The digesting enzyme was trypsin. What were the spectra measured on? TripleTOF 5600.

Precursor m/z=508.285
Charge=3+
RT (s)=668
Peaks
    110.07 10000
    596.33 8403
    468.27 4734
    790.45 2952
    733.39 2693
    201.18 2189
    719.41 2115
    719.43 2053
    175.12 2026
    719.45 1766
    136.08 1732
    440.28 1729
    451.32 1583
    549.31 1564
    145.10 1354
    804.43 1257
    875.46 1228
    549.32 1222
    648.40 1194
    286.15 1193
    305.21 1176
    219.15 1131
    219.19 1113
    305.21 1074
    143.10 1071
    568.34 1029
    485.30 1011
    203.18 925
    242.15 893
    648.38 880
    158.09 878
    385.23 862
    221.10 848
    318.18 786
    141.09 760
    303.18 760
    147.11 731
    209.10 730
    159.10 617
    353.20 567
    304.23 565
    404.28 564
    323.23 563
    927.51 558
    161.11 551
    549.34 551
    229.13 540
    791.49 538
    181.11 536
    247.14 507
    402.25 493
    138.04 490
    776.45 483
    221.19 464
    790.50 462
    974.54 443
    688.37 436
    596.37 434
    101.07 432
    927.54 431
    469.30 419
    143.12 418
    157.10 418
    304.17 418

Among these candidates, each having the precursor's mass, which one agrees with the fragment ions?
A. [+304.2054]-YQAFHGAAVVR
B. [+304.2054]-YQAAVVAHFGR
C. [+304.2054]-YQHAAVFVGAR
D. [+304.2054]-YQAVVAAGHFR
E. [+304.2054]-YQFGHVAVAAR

C
Matched b and y ions per candidate: 4 for A, 4 for B, 14 for C, 4 for D and 5 for E.

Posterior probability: 99%
Peaks accounted for:
ion	m/z
y1 +R	175.12
y3 +GA	303.18
y4 +V	402.25
y5 +F	549.31
y6 +V	648.38
y7 +A	719.43
y8 +A	790.45
y9 +H	927.51
b1 +[+304.2054]-Y	468.27
b2 +Q	596.33
b3 +H	733.39
b4 +A	804.43
b5 +A	875.46
b6 +V	974.54
y1-NH3	158.09
y2-NH3	229.13
y3-NH3	286.15
y4-NH3	385.23
a1	440.28
a2	568.34
internal VG	157.10
internal HA	209.10
internal VF-CO	219.15
internal AAV	242.15
internal VF	247.14
internal FVG	304.17
internal AVF	318.18
imm Q	101.07
imm H	110.07
imm Y	136.08
cleaved tag	305.21